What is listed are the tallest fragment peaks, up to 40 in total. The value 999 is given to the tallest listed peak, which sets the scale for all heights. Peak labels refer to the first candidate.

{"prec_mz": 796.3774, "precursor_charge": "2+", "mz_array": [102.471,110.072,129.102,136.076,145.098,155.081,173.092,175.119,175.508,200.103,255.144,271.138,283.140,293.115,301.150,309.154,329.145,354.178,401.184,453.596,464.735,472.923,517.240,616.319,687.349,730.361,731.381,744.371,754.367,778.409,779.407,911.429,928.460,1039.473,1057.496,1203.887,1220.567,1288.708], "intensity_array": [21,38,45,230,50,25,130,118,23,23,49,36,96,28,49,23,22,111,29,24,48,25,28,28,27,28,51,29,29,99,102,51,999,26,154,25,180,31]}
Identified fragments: 175.119 y1, 616.319 y6, 687.349 y7, 744.371 y8, 928.460 y10, 464.735 y10++, 1057.496 y11, 1220.567 y12, 173.092 b2, 301.150 b4, 911.429 y10-NH3, 1039.473 y11-H2O, 155.081 b2-H2O, 283.140 b4-H2O, 354.178 b5-H2O, 517.240 b6-H2O, 145.098 a2, 200.103 int(AAG), 271.138 int(AAGA), 293.115 int(YE), 136.076 immonium Y
First choice: TAAGAYEPSGANANAAR - 99%
Modified residues: none | Protein match: Uncharacterized protein (NCU06349, Q7S9V7) | Residues: 81-97 | Measured neutral mass: 1590.740 Da | Order taken from the database: T1-A2, A3-G4, P8-S9, N12-A16

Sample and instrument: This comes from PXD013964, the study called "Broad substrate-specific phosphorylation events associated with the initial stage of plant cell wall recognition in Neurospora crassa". Sample origin: Neurospora crassa. Sample details: strain: FGSC 2489; genotype: wild type; medium: Vogel's salts, pre-grown on 2% sucrose; treatment: D-galacturonic acid + L-rhamnose; dose: 1 mM each; time: 2 minute. The proteins were cleaved with trypsin. The instrument used was Q Exactive.